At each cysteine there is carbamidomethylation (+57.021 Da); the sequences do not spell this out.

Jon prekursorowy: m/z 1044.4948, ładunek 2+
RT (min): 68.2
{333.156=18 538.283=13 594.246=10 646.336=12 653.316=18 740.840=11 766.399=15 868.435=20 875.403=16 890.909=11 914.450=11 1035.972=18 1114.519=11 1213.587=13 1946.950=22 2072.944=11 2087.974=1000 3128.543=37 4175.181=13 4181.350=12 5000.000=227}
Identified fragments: 333.156 (b3), 538.283 (y4), 653.316 (y5), 766.399 (y6), 875.403 (b7), 1035.972 (precursor-NH3 2+), 1114.519 (y9), 1213.587 (y10), 2087.974 (precursor)
Best hit: FNALYEHVSTCIDDIYK
Match confidence: very likely
Close rivals: nothing close
Elemental formula: C94H138N22O30S
Theoretical neutral mass: 2086.9670 Da
Matched intensity: 74%
Bonds covered: 6 of 16
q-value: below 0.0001
Measured neutral mass: 2086.975 Da
Residues whose order the peaks leave open: F1-A3, L4-H7, S9-C11, D14-K17

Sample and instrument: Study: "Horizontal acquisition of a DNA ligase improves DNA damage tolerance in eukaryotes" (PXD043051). The sample was sourced from Adineta vaga. Sample details: material: whole animal soluble protein extract. Digestion enzyme: trypsin. Source instrument: timsTOF Pro.